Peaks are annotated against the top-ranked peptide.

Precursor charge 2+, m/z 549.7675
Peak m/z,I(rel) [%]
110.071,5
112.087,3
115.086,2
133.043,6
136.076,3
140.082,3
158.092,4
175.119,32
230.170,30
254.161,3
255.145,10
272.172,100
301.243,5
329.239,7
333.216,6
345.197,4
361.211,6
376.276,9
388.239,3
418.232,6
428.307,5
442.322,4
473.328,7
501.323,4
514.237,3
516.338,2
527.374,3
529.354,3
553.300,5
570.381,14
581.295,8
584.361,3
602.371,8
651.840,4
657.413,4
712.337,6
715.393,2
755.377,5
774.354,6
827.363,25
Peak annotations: 112.087 imm(R-NH3), 136.076 imm(Y), 158.092 y1-NH3, 175.119 y1, 230.170 cleaved tag, 254.161 y2-H2O, 255.145 y2-NH3, 272.172 y2, 333.216 a1, 361.211 b1, 418.232 b2, 553.300 a3, 581.295 b3, 712.337 b4, 827.363 b5
Candidate peptides: {"(tmt)-MGYMDPR": "firm, 99%"}
Calculated mass: 1097.5201 Da; Mass error: +0.3 ppm; Matched intensity: 67%; Taxon: Rattus norvegicus; Neutral mass: 1097.520 Da; Order not fixed by the main ion series: none

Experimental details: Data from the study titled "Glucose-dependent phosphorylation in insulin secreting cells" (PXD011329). Sample origin: Rattus norvegicus. The sample: strain: INS-1E; material: cell lysate; medium: Krebs-Ringer bicarbonate HEPES buffer; multiplexed conditions: high glucose 16.7 mM and low glucose 2.5 mM at 5, 30 and 60 min. The proteins underwent trypsin digestion. The instrument in this experiment was LTQ Orbitrap Elite.